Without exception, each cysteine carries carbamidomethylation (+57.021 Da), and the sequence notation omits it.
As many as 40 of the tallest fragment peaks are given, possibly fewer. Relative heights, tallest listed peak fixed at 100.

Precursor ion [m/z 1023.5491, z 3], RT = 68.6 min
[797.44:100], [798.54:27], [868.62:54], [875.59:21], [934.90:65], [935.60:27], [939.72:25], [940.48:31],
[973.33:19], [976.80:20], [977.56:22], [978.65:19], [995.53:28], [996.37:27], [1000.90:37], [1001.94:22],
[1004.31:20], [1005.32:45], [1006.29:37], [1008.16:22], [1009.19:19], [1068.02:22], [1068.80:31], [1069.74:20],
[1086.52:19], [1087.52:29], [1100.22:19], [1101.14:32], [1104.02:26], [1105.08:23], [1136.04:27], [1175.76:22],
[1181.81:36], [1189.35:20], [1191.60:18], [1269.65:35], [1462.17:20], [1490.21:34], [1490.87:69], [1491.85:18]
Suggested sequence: IGMTQVFAEN(deam)GDLIPVTVIEAAPNVVLQK via the M+1 peak 0.45 or anything else 0.55
Measured neutral mass: 3067.625 Da (M+1 peak)
Matched peaks:
- 797.44: y7
- 868.62: y8
- 939.72: y9
- 1068.80: y10
- 1181.81: y11
- 1269.65: y24^2
- 977.56: b9
- 1490.87: b14
- 1000.90: b19^2
- 1136.04: b22^2
- 1175.76: b23-H2O^2
- 798.54: y7+i
- 1069.74: y10+i
- 1491.85: b14+i

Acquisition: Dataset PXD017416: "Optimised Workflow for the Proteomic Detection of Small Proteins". organism=Bacillus subtilis subsp. subtilis str. 168. Experimental condition: strain: 168 trp+; material: cells (intracellular proteins); extract: Lys-C digest; method: LTQ Orbitrap Elite, CID. Fragmentation method: CID. MS2 resolution: low (0.5 m/z tolerance).